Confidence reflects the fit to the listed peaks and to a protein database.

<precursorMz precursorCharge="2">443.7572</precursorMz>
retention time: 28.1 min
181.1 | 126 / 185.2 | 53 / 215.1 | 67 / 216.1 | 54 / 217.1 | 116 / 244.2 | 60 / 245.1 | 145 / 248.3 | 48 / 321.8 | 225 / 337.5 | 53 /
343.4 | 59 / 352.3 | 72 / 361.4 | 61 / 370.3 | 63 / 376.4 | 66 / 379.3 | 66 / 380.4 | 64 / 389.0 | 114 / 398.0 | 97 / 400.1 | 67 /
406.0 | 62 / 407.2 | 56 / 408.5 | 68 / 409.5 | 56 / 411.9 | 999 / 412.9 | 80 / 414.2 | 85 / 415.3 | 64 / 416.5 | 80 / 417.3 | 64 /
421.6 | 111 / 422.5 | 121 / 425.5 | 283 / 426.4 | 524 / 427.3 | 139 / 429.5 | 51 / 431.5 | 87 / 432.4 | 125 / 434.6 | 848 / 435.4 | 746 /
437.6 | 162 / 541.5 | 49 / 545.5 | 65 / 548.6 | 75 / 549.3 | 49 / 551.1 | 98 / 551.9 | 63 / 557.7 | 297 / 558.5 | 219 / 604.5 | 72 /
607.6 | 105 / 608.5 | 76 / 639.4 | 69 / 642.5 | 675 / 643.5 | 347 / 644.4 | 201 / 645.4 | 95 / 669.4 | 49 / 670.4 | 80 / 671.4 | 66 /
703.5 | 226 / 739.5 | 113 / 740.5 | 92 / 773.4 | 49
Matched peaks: 248.3 y(2)+; 361.4 y(3)+; 545.5 y(5)+; 642.5 y(6)+; 321.8 y(6)++; 739.5 y(7)+; 245.1 b(2)+; 639.4 b(6)+; 217.1 a(2)+; 434.6 precursor-H2O++; 643.5 y(6)+ isotope
Best hit: M[Oxidation]PPALITK
Confidence: 98%
Next best: -
PTMs: oxidation on M1; Theoretical neutral mass: 885.4994 Da; Intensity explained: 28%; Precursor neutral mass: 885.500 Da; Residues the ladder does not order: A4-L5, T7-K8

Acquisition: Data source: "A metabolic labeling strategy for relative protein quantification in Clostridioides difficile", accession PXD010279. The sample is from Clostridioides difficile 630. Experimental condition: strain: 630Δerm; material: cells; extract: cytosolic protein fraction; medium: brain heart infusion (BHI) complex medium; time: late exponential phase; internal standard: 15N-labelled cells grown on 15N-CDCM. The protease used was trypsin. Spectra were recorded on LTQ Orbitrap Velos using CID fragmentation. Low-resolution MS/MS; allow 0.5 m/z on fragment masses.